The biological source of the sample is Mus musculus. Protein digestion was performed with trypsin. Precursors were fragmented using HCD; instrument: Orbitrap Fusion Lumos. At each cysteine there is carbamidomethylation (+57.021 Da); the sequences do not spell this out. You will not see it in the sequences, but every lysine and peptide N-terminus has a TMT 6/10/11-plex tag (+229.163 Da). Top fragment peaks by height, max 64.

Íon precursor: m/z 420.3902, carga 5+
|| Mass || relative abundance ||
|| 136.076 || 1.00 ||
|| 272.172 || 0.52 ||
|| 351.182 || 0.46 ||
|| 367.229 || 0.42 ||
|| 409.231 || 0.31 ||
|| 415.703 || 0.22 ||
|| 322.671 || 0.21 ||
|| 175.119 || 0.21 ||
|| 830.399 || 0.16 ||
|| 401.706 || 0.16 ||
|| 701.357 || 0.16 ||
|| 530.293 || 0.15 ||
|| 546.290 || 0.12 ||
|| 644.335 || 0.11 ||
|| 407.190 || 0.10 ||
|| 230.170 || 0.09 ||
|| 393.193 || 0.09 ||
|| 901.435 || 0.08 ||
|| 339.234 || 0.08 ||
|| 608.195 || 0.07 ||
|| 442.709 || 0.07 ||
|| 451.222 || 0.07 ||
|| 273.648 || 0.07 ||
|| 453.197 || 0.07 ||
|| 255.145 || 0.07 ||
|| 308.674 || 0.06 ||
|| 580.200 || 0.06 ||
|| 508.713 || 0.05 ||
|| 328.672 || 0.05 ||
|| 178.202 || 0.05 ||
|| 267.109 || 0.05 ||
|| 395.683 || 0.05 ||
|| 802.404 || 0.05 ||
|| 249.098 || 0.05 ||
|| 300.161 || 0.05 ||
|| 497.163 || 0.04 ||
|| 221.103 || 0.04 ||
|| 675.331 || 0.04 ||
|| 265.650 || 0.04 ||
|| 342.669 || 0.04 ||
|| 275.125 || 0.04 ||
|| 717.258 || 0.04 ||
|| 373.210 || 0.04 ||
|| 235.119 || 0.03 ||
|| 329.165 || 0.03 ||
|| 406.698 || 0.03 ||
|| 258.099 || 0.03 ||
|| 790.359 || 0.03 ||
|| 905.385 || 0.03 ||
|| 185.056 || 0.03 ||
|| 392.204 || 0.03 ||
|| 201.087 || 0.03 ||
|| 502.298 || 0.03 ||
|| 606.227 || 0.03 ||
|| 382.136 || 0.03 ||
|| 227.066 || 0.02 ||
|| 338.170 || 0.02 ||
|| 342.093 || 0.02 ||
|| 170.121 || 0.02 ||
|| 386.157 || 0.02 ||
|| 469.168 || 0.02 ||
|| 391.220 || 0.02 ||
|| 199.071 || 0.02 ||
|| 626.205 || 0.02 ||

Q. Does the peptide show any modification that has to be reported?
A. Modifications to report: none.

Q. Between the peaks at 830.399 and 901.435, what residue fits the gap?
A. A gap of 71.036 fits alanine (A), residue mass 71.037.

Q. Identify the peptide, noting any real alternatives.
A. HYNGEAYEDDEHHPR
Estimated confidence: 99%

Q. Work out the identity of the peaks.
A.
- imm. Y, 136.076
- y1, 175.119
- internal-EA, 201.087
- whole tag, 230.170
- internal-HP, 235.119
- internal-EH-H2O, 249.098
- y2-NH3, 255.145
- b2++, 265.650
- internal-EH, 267.109
- y2, 272.172
- y4++, 273.648
- internal-HH, 275.125
- b3++, 322.671
- y5-H2O++, 329.165
- y5++, 338.170
- a1, 339.234
- b4-NH3++, 342.669
- b4++, 351.182
- b1, 367.229
- internal-DEH, 382.136
- y3-H2O, 391.220
- y3-NH3, 392.204
- y6++, 395.683
- b5-H2O++, 406.698
- b5-NH3++, 407.190
- y3, 409.231
- b5++, 415.703
- b6-NH3++, 442.709
- b6++, 451.222
- y7++, 453.197
- internal-DDEH, 497.163
- a2, 502.298
- y8-H2O++, 508.713
- b2, 530.293
- y4, 546.290
- b3, 644.335
- y5, 675.331
- b4, 701.357
- y6, 790.359
- a5, 802.404
- b5, 830.399
- b6, 901.435
- y7, 905.385